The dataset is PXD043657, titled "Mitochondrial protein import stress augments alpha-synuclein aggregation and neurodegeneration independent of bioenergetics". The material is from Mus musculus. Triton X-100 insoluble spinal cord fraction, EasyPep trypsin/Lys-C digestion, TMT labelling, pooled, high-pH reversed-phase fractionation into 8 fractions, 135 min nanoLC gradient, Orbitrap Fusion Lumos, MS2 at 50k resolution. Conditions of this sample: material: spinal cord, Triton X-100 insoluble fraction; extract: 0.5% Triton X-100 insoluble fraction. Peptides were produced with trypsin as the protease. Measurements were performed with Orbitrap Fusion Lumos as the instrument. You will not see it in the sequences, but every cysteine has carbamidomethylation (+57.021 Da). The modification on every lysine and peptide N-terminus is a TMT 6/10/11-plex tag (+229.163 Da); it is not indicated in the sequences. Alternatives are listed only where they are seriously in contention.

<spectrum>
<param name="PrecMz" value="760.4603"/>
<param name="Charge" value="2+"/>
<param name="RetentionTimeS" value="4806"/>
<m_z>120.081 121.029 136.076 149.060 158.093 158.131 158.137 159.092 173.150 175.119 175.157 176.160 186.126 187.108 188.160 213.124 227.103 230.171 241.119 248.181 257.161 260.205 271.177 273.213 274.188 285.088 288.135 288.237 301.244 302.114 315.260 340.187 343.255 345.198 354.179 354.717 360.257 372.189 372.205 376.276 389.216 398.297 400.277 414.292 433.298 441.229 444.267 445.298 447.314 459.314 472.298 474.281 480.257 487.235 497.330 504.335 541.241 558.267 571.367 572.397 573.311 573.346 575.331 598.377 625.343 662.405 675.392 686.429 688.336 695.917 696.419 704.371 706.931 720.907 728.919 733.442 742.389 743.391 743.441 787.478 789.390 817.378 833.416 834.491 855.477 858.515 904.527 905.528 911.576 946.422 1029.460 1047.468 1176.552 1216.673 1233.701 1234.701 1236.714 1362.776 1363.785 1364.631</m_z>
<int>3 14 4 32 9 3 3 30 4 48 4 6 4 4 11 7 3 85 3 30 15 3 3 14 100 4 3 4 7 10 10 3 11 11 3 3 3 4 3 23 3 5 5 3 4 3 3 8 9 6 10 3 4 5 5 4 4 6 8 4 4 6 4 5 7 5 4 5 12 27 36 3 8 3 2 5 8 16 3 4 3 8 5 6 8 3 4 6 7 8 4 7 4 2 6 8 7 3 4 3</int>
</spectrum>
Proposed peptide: LETLTASQAK [probable]
Modifications: only the fixed ones; Formula: C61[13C]8H120N14[15N]2O21; Calculated mass: 1518.9023 Da; Explained intensity: 20%; Cleavages seen: 8 of 9; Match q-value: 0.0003; Neutral mass: 1518.906 Da
Fragment assignments:
376.276  y1 +K
447.314  y2 +A
662.405  y4 +SQ
733.442  y5 +A
834.491  y6 +T
343.255  b1 +L
472.298  b2 +E
573.346  b3 +T
686.429  b4 +L
787.478  b5 +T
858.515  b6 +A
315.260  a1
230.171  tag ion